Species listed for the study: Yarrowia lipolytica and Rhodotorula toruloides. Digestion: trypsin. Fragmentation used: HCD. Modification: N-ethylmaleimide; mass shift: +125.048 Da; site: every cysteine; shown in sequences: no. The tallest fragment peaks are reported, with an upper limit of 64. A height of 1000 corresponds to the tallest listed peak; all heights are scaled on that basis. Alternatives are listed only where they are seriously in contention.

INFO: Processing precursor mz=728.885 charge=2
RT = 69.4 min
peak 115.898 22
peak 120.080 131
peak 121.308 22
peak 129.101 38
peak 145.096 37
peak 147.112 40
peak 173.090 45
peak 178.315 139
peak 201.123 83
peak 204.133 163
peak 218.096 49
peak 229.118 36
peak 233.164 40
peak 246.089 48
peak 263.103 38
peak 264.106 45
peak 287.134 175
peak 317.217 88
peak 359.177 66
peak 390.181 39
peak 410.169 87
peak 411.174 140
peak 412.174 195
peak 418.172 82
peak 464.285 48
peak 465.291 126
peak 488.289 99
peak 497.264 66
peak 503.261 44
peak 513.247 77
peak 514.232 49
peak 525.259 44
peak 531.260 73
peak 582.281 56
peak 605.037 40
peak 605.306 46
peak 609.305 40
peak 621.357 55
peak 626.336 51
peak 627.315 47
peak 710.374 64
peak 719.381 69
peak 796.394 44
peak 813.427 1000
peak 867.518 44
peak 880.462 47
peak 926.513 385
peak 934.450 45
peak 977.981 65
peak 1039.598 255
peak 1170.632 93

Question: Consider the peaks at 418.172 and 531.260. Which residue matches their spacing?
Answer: The gap amounts to 113.088; the matching residue is leucine or isoleucine (L/I) at residue mass 113.084.

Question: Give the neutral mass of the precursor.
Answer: From (m/z − 1.00728) × 2 we get 1455.755 Da.

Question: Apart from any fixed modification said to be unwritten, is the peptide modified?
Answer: No, there is none to report.

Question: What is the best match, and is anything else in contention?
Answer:
1. TANMLLPNNPMLK, 99%

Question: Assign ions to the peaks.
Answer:
| m/z | ion |
|---|---|
| 129.101 | y1-18 |
| 145.096 | a2 |
| 147.112 | y1 |
| 173.090 | b2 |
| 218.096 | internal NM-28 |
| 246.089 | internal NM |
| 287.134 | b3 |
| 359.177 | internal NML |
| 390.181 | a4 |
| 418.172 | b4 |
| 488.289 | y4 |
| 503.261 | a5 |
| 513.247 | b5-18 |
| 514.232 | b5-17 |
| 531.260 | b5 |
| 626.336 | b6-18 |
| 627.315 | b6-17 |
| 796.394 | y7-17 |
| 813.427 | y7 |
| 926.513 | y8 |
| 1039.598 | y9 |
| 1170.632 | y10 |

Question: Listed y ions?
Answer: y1, y4, y7, y8, y9 and y10.

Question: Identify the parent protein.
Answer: BY PROTMAP: gi|342321222|gb|EGU13157.1| Nucleoporin [Rhodotorula glutinis ATCC 204091] (FGENESH: predicted gene_12.65, A0A0K3CK19, Rhodotorula toruloides), residues 897 to 909 (shared; other genes: 3).